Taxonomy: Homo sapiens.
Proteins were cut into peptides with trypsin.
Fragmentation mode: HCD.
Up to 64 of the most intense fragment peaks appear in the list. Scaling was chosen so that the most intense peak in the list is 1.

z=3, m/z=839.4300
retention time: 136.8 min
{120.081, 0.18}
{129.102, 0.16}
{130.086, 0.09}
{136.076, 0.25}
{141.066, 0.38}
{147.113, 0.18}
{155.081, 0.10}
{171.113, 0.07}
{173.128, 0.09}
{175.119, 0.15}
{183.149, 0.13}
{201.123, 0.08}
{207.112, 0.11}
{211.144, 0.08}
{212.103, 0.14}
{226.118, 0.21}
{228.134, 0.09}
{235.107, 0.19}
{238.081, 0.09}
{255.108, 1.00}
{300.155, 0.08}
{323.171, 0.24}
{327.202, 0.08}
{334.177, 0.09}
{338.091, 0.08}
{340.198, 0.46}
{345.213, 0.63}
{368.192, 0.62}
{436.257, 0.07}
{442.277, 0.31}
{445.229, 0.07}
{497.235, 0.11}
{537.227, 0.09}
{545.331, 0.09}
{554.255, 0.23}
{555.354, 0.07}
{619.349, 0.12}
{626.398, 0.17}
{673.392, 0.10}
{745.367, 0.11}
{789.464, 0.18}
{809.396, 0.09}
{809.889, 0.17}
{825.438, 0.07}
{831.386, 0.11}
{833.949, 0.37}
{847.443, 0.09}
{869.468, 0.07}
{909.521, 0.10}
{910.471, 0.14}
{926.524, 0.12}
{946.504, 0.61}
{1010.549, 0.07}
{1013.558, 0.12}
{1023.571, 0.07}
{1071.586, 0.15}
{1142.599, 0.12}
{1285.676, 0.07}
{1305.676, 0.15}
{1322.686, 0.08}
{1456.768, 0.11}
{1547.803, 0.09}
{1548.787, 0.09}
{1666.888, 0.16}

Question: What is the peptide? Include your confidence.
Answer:
  (carb)-PNIEGAPGAPIGNTFQHVQSLPTK, 99%

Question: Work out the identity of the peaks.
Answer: 120.081 F immonium, 129.102 y1-H2O, 130.086 y1-NH3, 141.066 b1, 147.113 y1, 155.081 int. PG, 171.113 int. IG, 173.128 int. SL-CO, 183.149 int. PI-CO, 201.123 int. SL, 211.144 int. PI, 226.118 int. GAP, 228.134 int. NI, 238.081 b2-NH3, 255.108 b2, 300.155 int. IEG, 323.171 int. PGAP, 327.202 y3-H2O, 340.198 a3, 345.213 y3, 368.192 b3, 436.257 int. PGAPI, 497.235 b4, 537.227 b5-NH3, 545.331 y5, 554.255 b5, 673.392 y6, 825.438 y15-NH3++, 833.949 y15++, 869.468 y16++, 909.521 y8, 946.504 y18++, 1666.888 y15